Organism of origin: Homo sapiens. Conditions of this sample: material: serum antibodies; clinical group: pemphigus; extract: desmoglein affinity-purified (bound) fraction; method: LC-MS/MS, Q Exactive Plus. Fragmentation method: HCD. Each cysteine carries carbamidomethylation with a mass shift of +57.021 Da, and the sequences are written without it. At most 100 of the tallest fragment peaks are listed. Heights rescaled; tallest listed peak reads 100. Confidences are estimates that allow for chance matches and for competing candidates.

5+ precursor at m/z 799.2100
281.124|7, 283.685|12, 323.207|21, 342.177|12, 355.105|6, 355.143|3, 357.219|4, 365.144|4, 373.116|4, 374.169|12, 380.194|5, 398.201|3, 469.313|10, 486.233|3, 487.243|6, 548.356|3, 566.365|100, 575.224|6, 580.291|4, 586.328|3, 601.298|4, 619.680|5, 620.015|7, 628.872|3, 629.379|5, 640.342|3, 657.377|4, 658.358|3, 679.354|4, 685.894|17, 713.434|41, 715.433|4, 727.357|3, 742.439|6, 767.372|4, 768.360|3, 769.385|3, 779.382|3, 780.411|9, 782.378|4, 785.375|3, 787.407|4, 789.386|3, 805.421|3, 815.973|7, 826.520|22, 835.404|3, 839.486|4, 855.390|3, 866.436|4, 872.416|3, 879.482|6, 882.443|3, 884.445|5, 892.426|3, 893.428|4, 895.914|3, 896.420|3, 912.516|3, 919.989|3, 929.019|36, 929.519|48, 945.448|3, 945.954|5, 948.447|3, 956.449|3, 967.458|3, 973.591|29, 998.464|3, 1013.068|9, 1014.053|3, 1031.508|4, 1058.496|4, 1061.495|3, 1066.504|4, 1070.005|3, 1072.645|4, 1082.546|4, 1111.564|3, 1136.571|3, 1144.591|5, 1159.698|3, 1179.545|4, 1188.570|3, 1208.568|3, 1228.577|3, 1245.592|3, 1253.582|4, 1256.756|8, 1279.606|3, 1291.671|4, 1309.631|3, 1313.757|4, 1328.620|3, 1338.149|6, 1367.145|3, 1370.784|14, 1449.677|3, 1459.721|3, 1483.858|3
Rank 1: KVDKTVERKCCVECPPCPAPPVAGPSVFLFPPKPK (90%)
Mods: only the fixed ones; Monoisotopic mass: 3991.0344 Da; Backbone bonds with an ion: 13 of 34; From protein: Immunoglobulin heavy constant gamma 2 (IGHG2, P01859); Position in protein: 93-127; Protein's organism: Homo sapiens; Order taken from the database: K1-E13, C14-P15, P16-A19, V22-A23, P32-K35
Marked peaks: 469.31 [y4+]; 566.37 [y5+ +P]; 283.69 [y5++]; 713.43 [y6+ +F]; 357.22 [y6++]; 826.52 [y7+ +L]; 973.59 [y8+ +F]; 1072.65 [y9+ +V]; 1159.70 [y10+ +S]; 1256.76 [y11+ +P]; 628.87 [y11++]; 1313.76 [y12+ +G]; 657.38 [y12++]; 1483.86 [y14+ +VA]; 742.44 [y14++]; 839.49 [y16++ +PP]; 787.41 [y22+++]; 945.45 [b15++]; 323.21 [internal-PPK]; 355.14 [internal-CPP]; 629.38 [y11++ M+1]; 945.95 [b15++ M+1]